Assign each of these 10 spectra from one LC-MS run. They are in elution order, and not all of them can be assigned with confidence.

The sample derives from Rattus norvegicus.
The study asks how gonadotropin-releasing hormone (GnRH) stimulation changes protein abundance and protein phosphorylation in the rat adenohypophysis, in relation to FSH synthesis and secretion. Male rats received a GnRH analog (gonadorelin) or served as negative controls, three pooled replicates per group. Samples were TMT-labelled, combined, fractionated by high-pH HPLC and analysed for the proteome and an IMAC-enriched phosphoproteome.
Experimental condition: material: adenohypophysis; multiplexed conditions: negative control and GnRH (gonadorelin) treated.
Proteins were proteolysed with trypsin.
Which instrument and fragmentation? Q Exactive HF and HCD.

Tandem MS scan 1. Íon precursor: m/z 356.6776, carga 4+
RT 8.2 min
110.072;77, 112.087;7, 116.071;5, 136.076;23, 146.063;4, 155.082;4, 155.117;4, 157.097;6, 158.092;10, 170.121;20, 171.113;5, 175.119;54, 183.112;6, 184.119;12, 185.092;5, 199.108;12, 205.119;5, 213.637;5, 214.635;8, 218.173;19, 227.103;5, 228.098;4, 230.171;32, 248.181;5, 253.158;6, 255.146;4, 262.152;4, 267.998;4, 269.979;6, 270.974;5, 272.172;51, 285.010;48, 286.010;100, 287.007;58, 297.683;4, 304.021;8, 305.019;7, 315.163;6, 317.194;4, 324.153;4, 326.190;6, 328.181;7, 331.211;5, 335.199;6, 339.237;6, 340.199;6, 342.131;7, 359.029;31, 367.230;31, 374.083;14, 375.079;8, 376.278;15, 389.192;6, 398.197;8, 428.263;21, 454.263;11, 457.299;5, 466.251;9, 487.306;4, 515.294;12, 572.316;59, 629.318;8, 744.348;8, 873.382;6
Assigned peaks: none made
Call: not identified

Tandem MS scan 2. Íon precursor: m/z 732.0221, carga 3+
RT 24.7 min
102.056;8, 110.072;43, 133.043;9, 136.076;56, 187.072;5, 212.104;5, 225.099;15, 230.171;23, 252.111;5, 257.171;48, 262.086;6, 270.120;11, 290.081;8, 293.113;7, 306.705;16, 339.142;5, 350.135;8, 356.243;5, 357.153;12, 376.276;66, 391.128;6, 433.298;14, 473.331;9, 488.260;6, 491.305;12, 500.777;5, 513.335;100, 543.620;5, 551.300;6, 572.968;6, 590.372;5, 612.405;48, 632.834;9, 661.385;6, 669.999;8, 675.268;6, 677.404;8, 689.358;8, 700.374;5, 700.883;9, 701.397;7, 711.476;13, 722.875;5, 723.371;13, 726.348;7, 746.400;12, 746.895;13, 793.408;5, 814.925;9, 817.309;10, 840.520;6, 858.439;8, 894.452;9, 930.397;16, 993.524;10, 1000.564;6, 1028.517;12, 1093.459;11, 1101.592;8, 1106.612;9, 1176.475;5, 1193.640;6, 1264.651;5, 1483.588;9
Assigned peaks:
ion	m/z
y1 +K(tmt)	376.276
y2 +H	513.335
y2(2+)	257.171
y3 +V	612.405
y3(2+)	306.705
y4 +V	711.476
y4(2+)	356.243
y5 +E	840.520
y6(2+) +C(cam)	500.777
y7 +T	1101.592
y7(2+)	551.300
y8 +Y	1264.651
y8(2+)	632.834
y10(2+) +NL	746.400
y11(2+) +H	814.925
y12(2+) +S	858.439
y14(3+) +YE	669.999
b2 +AD	187.072
b3 +Y	350.135
b7	817.309
b8 +L	930.397
b9 +Y	1093.459
b12 +TC(cam)E	1483.588
prec-NH3(3+)	726.348
internal SH	225.099
internal HN	252.111
internal TC(cam)	262.086
internal C(cam)E	290.081
internal YE	293.113
internal SHN	339.142
internal TC(cam)E	391.128
E immonium	102.056
H immonium	110.072
C(cam) immonium	133.043
Y immonium	136.076
whole tag	230.171
y10(2+) isotope	746.895
Call: ADYESHNLYTC(cam)EVVHK(tmt)
Est. probability: 0.99
Molecular formula: C93[13C]4H145N24[15N]O31S; Bonds covered: 14 of 15; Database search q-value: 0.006; Stretches of unproven order: A1-D2

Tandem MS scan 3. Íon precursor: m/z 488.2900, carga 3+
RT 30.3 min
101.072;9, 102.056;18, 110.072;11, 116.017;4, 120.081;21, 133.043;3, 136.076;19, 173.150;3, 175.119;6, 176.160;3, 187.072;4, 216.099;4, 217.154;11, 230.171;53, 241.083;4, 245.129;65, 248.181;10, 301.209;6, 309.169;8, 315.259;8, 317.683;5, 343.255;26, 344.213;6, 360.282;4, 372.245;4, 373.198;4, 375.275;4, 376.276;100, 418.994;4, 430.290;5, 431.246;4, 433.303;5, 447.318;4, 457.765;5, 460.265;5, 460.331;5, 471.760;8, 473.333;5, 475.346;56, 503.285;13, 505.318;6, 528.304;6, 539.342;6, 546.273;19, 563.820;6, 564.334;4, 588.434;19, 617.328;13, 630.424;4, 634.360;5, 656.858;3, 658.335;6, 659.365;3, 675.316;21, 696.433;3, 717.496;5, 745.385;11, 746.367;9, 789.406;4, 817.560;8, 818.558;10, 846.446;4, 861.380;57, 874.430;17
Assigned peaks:
ion	m/z
y1 +K(tmt)	376.276
y2 +V	475.346
y3 +I	588.434
b1 +(tmt)-I	343.255
b2 +C(cam)	503.285
b3 +N	617.328
b4 +Q	745.385
b5 +E	874.430
a1	315.259
Q immonium	101.072
E immonium	102.056
C(cam) immonium	133.043
whole tag	230.171
Call: (tmt)-IC(cam)NQEIVK(tmt) isolated at M+1
Est. probability: 0.99
Molecular formula: C58[13C]8H114N14[15N]2O18S; Bonds covered: 7 of 7; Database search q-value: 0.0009; Organism: Rattus norvegicus; Stretches of unproven order: none

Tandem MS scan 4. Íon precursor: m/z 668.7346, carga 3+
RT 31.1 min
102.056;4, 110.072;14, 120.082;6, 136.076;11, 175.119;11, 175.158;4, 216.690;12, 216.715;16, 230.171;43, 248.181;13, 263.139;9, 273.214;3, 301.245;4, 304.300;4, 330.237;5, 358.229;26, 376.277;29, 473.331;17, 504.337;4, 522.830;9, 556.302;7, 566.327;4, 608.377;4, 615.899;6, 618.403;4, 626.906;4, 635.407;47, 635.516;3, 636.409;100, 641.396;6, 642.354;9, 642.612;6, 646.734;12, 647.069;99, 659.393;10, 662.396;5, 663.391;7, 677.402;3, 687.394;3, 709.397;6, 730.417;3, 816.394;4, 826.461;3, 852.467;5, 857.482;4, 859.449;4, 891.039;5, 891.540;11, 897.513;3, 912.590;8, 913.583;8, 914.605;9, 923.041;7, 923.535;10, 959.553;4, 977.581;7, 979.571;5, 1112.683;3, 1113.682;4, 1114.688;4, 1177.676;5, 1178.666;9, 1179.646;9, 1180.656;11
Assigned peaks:
ion	m/z
y1 +K(tmt)	376.277
y2 +P	473.331
y4(2+) +EI	358.229
y6 +PM(ox)	959.553
b4	687.394
b5(2+) +K(tmt)	522.830
b8(2+) +PM(ox)E	709.397
a4	659.393
prec-CH4SO(3+)	647.069
prec-H2O(3+)	662.396
E immonium	102.056
whole tag	230.171
Call: (tmt)-SQLEK(tmt)PM(ox)EIPK(tmt) isolated at M+1
Est. probability: 0.55

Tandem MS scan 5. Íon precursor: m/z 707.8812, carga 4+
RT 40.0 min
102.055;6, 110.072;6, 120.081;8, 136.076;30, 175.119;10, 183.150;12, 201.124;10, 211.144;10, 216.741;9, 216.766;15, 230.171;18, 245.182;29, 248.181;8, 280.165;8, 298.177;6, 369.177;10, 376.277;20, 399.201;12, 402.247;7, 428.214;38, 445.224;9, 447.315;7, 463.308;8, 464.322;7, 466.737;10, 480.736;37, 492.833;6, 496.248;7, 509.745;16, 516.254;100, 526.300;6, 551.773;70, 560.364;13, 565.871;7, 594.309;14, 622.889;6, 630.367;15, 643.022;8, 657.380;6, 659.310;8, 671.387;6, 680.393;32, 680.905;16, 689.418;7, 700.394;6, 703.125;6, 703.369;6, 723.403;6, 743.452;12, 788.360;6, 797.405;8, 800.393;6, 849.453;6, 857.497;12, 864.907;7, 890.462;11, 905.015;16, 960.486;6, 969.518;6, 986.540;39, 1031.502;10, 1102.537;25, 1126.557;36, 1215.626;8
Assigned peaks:
ion	m/z
y1 +R	175.119
y4 +TYG	496.248
y5 +Y	659.310
y6 +E	788.360
y14(2+)	905.015
y15(2+) +E	969.518
b5(2+)	445.224
b6(2+) +E	509.745
b14(3+)	680.393
b15(3+) +E	723.403
prec-NH3(4+)	703.125
E immonium	102.055
Y immonium	136.076
whole tag	230.171
Call: (tmt)-C(cam)LDRDEPAK(tmt)PTLALEYTYGR isolated at M+2
Est. probability: 0.35

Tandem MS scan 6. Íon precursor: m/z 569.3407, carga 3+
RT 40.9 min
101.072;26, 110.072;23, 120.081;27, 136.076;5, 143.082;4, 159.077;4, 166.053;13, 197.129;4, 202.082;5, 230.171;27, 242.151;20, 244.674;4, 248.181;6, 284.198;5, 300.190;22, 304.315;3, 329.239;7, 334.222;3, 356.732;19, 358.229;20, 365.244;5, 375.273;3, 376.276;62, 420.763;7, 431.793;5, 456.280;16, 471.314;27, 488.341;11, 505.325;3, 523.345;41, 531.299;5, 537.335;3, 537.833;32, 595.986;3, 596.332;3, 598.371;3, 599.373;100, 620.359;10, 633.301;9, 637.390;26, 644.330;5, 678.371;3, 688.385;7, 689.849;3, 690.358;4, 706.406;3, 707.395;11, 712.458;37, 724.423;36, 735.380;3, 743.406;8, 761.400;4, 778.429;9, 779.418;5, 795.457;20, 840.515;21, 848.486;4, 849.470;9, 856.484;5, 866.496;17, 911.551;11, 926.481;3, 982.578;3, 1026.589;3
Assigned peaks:
ion	m/z
y1 +K(tmt)	376.276
y2 +F	523.345
y3 +N	637.390
y4 +S	724.423
y5 +A	795.457
y6 +A	866.496
b1 +(tmt)-Q	358.229
b2 +L	471.314
b3 +Q	599.373
b4 +L	712.458
b5 +Q	840.515
b6 +A	911.551
y3-NH3	620.359
y4-H2O	706.406
y4-NH3	707.395
y5-NH3	778.429
y6-H2O	848.486
y6-NH3	849.470
internal AA	143.082
internal AS	159.077
internal SN	202.082
internal LQ	242.151
Q immonium	101.072
F immonium	120.081
whole tag	230.171
Call: (tmt)-QLQLQAASNFK(tmt)
Est. probability: 0.99
Molecular formula: C71[13C]8H130N18[15N]2O21; Bonds covered: 10 of 10; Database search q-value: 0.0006; Organism: Rattus norvegicus; Stretches of unproven order: none

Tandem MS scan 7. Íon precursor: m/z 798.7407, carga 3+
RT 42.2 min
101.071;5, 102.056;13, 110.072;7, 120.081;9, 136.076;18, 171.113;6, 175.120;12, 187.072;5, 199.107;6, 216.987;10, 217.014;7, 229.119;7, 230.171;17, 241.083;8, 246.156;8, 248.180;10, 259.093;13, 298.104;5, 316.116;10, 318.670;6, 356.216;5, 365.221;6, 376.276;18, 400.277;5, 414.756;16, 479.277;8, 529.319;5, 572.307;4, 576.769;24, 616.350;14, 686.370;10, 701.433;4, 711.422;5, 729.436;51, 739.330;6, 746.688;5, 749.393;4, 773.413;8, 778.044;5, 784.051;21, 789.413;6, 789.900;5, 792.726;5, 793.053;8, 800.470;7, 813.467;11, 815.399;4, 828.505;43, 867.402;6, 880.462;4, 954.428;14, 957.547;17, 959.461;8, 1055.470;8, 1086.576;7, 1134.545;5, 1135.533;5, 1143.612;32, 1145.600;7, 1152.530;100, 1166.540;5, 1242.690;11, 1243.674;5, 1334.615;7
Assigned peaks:
ion	m/z
y1 +R	175.120
y2 +A	246.156
y7	867.402
y8 +S	954.428
y9 +T	1055.470
y10 +P	1152.530
y10(2+)	576.769
b2 +(tmt)-AV	400.277
b3 +E	529.319
b4 +S	616.350
b5 +L	729.436
b6 +V	828.505
b7 +E	957.547
b9 +EG	1143.612
b10 +V	1242.690
b5-H2O	711.422
internal PT-CO	171.113
internal EG	187.072
internal PT	199.107
internal VE	229.119
internal EE-H2O	241.083
internal EE	259.093
internal EEG-H2O	298.104
internal EEG	316.116
Q immonium	101.071
E immonium	102.056
Y immonium	136.076
whole tag	230.171
Call: (tmt)-AVESLVEEGVPTSQNYSEAR
Est. probability: 0.75

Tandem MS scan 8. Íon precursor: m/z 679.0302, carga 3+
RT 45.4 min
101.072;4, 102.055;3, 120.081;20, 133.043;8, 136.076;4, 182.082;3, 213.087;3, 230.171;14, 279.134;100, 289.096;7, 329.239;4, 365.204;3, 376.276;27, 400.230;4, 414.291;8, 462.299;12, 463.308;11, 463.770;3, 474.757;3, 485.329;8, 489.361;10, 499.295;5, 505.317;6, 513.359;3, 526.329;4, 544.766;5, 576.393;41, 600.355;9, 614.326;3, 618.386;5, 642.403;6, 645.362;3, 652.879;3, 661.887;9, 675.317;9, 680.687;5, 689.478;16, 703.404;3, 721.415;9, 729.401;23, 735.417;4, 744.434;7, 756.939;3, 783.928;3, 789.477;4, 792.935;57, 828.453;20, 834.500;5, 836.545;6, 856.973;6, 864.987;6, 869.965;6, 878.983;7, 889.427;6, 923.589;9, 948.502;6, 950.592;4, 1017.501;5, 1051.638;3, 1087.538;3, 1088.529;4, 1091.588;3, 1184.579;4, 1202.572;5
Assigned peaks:
ion	m/z
y1 +Y	182.082
y2 +P	279.134
b1 +(tmt)-V	329.239
b6	923.589
b6(2+)	462.299
b7(2+) +Q	526.329
b10(2+) +PSS	661.887
b11(2+) +F	735.417
b12(2+) +D	792.935
b13(2+) +A	828.453
b14(2+) +T	878.983
b10-H2O(2+)	652.879
b12-H2O(2+)	783.928
b14-H2O(2+)	869.965
Q immonium	101.072
F immonium	120.081
Y immonium	136.076
whole tag	230.171
Call: (tmt)-VIRPLDQPSSFDATPY
Est. probability: 0.99
Molecular formula: C90[13C]4H144N21[15N]O28; Bonds covered: 9 of 15; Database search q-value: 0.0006; Organism: Rattus norvegicus; Stretches of unproven order: I2-D6, P8-S10

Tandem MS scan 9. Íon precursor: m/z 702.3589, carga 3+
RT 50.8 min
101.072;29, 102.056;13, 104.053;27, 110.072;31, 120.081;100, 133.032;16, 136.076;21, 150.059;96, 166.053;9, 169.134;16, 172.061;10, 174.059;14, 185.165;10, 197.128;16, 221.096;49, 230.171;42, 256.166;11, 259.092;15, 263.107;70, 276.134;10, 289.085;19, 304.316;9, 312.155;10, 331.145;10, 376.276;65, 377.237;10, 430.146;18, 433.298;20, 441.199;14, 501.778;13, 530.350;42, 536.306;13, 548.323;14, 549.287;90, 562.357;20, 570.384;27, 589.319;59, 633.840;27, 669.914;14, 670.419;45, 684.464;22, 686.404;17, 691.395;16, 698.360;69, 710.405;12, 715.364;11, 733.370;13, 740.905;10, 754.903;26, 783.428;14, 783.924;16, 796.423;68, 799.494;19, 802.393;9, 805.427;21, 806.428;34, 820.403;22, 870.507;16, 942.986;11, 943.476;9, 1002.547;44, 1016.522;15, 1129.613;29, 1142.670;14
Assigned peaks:
ion	m/z
y1 +M	150.059
y2 +A	221.096
b3 +(tmt)-GFD	549.287
b5 +PS	733.370
b6 +S	820.403
b8 +PV	1016.522
b9 +L	1129.613
b10(2+) +H	633.840
b11(2+) +E	698.360
b12(2+) +L	754.903
b13(2+) +T	805.427
b15(2+) +FQ	942.986
y3-H2O	331.145
b5-H2O	715.364
b6-H2O	802.393
b13-H2O(2+)	796.423
internal PV-CO	169.134
internal PV	197.128
internal FQ	276.134
Q immonium	101.072
E immonium	102.056
M immonium	104.053
H immonium	110.072
F immonium	120.081
whole tag	230.171
Call: (tmt)-GFDPSSPVLHELTFQAM
Est. probability: 0.99
Molecular formula: C93[13C]4H146N21[15N]O28S; Bonds covered: 11 of 16; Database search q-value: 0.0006; Organism: Rattus norvegicus; Stretches of unproven order: G1-D3, P4-S5, P7-V8, F14-Q15

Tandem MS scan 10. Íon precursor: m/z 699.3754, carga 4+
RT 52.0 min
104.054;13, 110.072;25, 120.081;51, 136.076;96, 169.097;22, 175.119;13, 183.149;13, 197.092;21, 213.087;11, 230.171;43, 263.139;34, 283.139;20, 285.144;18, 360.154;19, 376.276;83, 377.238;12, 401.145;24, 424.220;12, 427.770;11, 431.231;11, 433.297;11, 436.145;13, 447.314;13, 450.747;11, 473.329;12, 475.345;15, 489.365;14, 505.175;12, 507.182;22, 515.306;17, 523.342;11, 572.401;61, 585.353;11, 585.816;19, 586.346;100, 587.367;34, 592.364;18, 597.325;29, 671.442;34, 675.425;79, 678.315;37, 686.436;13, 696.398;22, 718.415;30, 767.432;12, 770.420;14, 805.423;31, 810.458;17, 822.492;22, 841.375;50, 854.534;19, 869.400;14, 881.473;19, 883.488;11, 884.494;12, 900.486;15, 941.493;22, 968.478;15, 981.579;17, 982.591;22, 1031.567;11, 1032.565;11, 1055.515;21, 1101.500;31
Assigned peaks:
ion	m/z
y1 +K(tmt)	376.276
y2 +V	475.345
y3 +P	572.401
y4 +N	686.436
y6 +PA	854.534
y6(2+)	427.770
b4	678.315
b5 +Y	841.375
b7 +PY	1101.500
internal PAN	283.139
M immonium	104.054
F immonium	120.081
Y immonium	136.076
whole tag	230.171
Call: (tmt)-AMMDYPYPTNFLGPLPANPVK(tmt)
Est. probability: 0.90
Molecular formula: C125[13C]8H202N26[15N]2O33S2; Bonds covered: 8 of 20; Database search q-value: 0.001; Organism: Rattus norvegicus; Stretches of unproven order: A1-D4, P6-Y7, P8-L15, P16-A17